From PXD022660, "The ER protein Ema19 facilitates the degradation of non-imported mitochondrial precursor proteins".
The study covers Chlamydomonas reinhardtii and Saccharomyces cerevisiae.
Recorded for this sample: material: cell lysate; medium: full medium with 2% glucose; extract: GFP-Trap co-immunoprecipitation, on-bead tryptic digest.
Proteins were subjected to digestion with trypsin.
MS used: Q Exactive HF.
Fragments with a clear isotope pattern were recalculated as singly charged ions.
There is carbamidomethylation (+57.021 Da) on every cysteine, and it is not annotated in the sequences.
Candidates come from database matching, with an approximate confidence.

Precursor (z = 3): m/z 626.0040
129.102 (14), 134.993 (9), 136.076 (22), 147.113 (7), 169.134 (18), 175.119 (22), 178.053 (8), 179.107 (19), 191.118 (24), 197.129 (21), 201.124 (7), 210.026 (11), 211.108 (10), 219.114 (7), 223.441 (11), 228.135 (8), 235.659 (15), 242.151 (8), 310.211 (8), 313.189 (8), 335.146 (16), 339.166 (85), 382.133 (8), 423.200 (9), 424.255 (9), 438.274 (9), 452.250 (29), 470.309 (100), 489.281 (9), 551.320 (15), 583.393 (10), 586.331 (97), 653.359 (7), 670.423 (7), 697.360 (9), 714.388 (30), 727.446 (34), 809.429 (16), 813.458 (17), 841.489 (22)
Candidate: AFPVLQTN[Deamidated]YNGSIPVVR
ID confidence: 60%
Lower-ranked matches: AFPVLQ[Deamidated]TNYNGSIPVVR, 20%
Protein match: Chromatin structure-remodeling complex protein RSC58 (RSC58, Q07979)
Residues: 475-491
Protein's organism: Saccharomyces cerevisiae
Precursor neutral mass: 1874.990 Da
Explained peaks (top candidate): 175.12 y1, 470.31 y4, 235.66 y4++, 583.39 y5, 670.42 y6, 727.45 y7, 841.49 y8, 219.11 b2, 191.12 a2, 310.21 internal PVL, 438.27 internal PVLQ, 136.08 imm Y